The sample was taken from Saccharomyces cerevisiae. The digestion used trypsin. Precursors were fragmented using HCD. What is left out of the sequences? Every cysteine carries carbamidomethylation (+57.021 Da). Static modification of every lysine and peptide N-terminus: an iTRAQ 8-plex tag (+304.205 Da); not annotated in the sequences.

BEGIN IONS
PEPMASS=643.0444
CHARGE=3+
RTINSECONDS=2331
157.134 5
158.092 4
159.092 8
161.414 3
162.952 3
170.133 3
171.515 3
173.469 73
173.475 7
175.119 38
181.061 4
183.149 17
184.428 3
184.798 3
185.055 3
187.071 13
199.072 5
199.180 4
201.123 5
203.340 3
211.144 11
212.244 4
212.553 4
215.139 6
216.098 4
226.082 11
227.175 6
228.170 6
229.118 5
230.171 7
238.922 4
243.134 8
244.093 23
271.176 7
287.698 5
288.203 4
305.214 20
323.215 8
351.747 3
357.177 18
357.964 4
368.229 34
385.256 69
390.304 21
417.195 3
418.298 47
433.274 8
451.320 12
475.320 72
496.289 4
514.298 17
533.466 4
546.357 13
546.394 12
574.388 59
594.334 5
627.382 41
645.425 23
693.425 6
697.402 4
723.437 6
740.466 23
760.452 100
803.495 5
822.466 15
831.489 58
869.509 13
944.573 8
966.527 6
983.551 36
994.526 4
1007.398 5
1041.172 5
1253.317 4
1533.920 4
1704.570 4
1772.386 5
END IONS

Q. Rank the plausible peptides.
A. IGVADAINELLEPIR (0.99)

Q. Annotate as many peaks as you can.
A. 175.119 is y1 +R, 288.203 is y2 +I, 385.256 is y3 +P, 514.298 is y4 +E, 627.382 is y5 +L, 740.466 is y6 +L, 869.509 is y7 +E, 983.551 is y8 +N, 418.298 is b1 +I, 475.320 is b2 +G, 574.388 is b3 +V, 645.425 is b4 +A, 760.452 is b5 +D, 831.489 is b6 +A, 944.573 is b7 +I, 158.092 is y1-NH3, 271.176 is y2-NH3, 368.229 is y3-NH3, 496.289 is y4-H2O, 723.437 is y6-NH3, 966.527 is y8-NH3, 390.304 is a1, 546.394 is a3, 803.495 is a6, 183.149 is internal PI-CO, 187.071 is internal AD, 199.180 is internal LL-CO, 211.144 is internal PI, 215.139 is internal EL-CO, 216.098 is internal NE-CO, 226.082 is internal NE-H2O, 227.175 is internal LL, 243.134 is internal EL, 244.093 is internal NE, 357.177 is internal INE, 305.214 is intact tag

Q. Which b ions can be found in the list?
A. b1, b2, b3, b4, b5, b6 and b7.

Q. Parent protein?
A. Tyrosine--tRNA ligase, cytoplasmic (TYS1, P36421), residues 324 to 338.

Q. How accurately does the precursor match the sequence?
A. Taking 643.0437 as the calculated m/z, the error equals +1.1 ppm.

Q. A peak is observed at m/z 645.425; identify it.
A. At m/z 645.425 the ion is b4, which denotes the first 4 residues (IGVA), charge 1+.